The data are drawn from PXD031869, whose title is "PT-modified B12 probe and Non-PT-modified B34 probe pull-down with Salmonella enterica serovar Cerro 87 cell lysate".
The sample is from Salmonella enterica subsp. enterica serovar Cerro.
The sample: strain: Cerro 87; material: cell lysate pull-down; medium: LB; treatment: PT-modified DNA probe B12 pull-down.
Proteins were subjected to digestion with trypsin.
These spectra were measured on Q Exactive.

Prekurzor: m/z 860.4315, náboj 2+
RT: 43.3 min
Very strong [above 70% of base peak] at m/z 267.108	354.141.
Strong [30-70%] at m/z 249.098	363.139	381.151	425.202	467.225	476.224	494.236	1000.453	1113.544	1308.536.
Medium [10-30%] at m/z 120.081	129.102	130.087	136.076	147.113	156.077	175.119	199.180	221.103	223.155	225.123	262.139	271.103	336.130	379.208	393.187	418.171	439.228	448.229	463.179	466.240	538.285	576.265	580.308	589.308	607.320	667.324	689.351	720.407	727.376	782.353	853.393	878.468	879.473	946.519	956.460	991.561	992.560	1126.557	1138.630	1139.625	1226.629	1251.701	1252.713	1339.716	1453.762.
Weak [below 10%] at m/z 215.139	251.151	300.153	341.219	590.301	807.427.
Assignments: 120.081 is imm. F, 129.102 is y1-18, 130.087 is y1-17, 136.076 is imm. Y, 147.113 is y1, 249.098 is b2-18, 262.139 is y2, 267.108 is b2, 341.219 is internal NLI, 363.139 is b3-18, 381.151 is b3, 425.202 is y3, 463.179 is internal FADE, 466.240 is a4, 476.224 is b4-18, 494.236 is b4, 538.285 is y4, 589.308 is b5-18, 607.320 is b5, 667.324 is y5, 720.407 is b6, 727.376 is y12^2, 782.353 is y6, 853.393 is y7, 1000.453 is y8, 1113.544 is y9, 1226.629 is y10, 1339.716 is y11, 1453.762 is y12
Top hit: EHNLIIFADEIYDK [almost certain]
Modified residues: none
Chemical formula: C79H118N18O25
Calculated monoisotopic mass: 1718.8516 Da
Precursor error: -1.8 ppm
Explained intensity: 55%
Neutral mass: 1718.848 Da
Stretches of unproven order: E1-H2